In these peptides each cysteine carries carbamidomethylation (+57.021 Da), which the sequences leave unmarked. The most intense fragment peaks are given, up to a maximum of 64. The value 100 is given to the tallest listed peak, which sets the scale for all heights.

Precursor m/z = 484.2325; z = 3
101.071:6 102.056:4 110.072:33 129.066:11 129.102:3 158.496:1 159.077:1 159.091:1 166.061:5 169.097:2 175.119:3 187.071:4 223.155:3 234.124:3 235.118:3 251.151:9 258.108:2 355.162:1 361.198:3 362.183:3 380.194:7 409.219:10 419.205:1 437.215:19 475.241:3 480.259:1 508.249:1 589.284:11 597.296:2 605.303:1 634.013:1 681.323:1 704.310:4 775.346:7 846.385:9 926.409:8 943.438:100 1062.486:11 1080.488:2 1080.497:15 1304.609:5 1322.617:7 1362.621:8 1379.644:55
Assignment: AGEIHPAADNNWR
Probability: 99%
Modified residues: none
Molecular formula: C62H91N21O20
Error: +0.5 ppm
Backbone bonds with an ion: 12 of 12
Protein match: 2',3'-cyclic-nucleotide 2'-phosphodiesterase/3'-nucleotidase (cpdB, P08331)
Residues the ladder does not order: none
Fragment assignments:
- 101.071: a2
- 102.056: immonium E
- 110.072: immonium H
- 129.066: b2
- 159.077: internal GE-CO
- 159.091: immonium W
- 169.097: internal PA
- 175.119: y1
- 187.071: internal GE
- 223.155: internal IH-CO
- 235.118: internal HP
- 251.151: internal IH
- 258.108: b3
- 355.162: internal PAAD
- 361.198: y2
- 362.183: internal EIH-H2O
- 380.194: internal EIH
- 437.215: internal GEIH
- 475.241: y3
- 480.259: a5
- 508.249: b5
- 589.284: y4
- 597.296: y10 2+
- 605.303: b6
- 681.323: y12-H2O 2+
- 704.310: y5
- 775.346: y6
- 846.385: y7
- 926.409: y8-NH3
- 943.438: y8
- 1062.486: y9-H2O
- 1080.497: y9
- 1304.609: y11-H2O
- 1322.617: y11
- 1362.621: y12-NH3
- 1379.644: y12

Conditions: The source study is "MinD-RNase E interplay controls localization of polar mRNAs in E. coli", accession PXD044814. The sample material stems from Escherichia coli. Conditions of this sample: strain: chi1488 (minicell-producing); material: minicells (cell poles); extract: anti-GFP pull-down of MS2-GFP-bound RNA, on-bead tryptic digest. Digestion: trypsin. Tandem mass spectra were obtained on Q Exactive Plus. Peaks come from MaxQuant's processed lists, in which most multiply charged fragments are given as 1+.